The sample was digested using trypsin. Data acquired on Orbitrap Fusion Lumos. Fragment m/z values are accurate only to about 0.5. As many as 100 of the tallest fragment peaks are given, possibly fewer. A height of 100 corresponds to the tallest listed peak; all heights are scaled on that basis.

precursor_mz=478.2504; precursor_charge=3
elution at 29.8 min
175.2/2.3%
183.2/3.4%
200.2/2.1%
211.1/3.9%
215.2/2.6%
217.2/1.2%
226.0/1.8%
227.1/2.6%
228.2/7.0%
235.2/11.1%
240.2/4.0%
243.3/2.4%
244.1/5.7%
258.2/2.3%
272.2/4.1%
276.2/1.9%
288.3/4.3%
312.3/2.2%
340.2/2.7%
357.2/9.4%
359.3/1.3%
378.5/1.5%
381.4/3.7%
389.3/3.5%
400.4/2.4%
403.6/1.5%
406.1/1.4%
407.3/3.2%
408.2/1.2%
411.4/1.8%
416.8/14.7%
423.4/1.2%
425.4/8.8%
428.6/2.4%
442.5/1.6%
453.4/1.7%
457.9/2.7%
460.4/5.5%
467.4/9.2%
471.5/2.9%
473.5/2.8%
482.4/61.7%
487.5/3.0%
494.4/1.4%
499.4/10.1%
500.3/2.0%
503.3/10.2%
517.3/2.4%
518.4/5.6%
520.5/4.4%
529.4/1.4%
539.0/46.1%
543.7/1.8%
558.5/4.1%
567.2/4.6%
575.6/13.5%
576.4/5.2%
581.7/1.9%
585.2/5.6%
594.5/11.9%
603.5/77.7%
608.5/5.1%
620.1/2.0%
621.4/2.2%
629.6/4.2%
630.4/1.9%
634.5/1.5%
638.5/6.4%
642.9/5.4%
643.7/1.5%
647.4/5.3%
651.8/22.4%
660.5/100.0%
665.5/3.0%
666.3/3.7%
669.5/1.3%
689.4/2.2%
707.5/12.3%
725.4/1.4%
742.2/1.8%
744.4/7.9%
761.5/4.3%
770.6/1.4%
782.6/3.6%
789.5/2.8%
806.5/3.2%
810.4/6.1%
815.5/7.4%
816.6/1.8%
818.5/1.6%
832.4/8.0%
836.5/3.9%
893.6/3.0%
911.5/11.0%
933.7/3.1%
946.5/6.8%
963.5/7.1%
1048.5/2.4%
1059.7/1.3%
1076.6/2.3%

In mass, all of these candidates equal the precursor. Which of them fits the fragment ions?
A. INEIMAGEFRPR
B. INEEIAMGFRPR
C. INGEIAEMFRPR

The answer is A, INEIMAGEFRPR. Number of matched b and y ions: 19 for A, 13 for B and 11 for C.

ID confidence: 99%
Fragment matches: 175.2 -> y1; 272.2 -> y2; 761.5 -> y6; 832.4 -> y7; 416.8 -> y7++; 963.5 -> y8; 482.4 -> y8++; 1076.6 -> y9; 539.0 -> y9++; 603.5 -> y10++; 660.5 -> y11++; 228.2 -> b2; 357.2 -> b3; 503.3 -> b9++; 594.5 -> y10-H2O++; 211.1 -> b2-NH3; 340.2 -> b3-NH3; 200.2 -> a2; 651.8 -> y11-NH3++ or y11-H2O++